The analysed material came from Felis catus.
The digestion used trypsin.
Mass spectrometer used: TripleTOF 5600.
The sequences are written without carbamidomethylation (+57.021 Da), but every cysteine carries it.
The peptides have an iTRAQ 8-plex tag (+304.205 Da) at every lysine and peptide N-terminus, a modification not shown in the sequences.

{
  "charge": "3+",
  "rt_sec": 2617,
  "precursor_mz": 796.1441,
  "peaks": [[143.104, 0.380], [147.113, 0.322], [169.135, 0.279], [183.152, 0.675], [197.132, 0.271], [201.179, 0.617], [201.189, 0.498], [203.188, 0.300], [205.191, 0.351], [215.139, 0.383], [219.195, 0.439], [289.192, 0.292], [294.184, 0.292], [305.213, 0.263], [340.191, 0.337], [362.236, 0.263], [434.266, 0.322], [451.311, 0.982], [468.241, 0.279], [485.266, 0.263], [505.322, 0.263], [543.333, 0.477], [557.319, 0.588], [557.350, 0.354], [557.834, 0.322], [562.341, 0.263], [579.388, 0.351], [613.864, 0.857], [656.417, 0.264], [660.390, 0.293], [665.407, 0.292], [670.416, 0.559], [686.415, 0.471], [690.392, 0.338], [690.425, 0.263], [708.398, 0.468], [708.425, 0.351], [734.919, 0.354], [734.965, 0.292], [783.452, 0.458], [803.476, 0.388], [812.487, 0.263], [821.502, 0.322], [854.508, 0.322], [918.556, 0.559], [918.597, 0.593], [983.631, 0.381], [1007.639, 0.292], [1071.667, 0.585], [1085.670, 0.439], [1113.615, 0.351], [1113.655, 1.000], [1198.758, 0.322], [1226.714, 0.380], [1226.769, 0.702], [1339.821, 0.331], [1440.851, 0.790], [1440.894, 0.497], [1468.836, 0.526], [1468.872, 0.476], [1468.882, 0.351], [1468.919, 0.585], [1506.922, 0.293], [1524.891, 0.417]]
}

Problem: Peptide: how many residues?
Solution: Residue count: 15.

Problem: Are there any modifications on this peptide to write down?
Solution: No, none to report.

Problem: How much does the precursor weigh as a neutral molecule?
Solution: Using (m/z − 1.00728) × 3, the mass is 2385.410 Da.

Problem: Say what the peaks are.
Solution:
- 305.213: intact tag
- 451.311: y(1)
- 562.341: y(2)-NH3
- 579.388: y(2)
- 613.864: b(8)++
- 670.416: b(9)++
- 686.415: b(3)-NH3
- 708.425: y(3)
- 783.452: b(11)++
- 821.502: y(4)
- 854.508: b(5)-NH3
- 918.556: y(5)
- 1113.655: b(7)
- 1339.821: b(9)
- 1468.872: b(10)

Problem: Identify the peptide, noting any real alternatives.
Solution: {"EIRPALELLEPIEQK": "99%"}

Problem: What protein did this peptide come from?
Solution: Rab GDP dissociation inhibitor (GDI2, A0ABI7Y7N5), residues 365 to 379.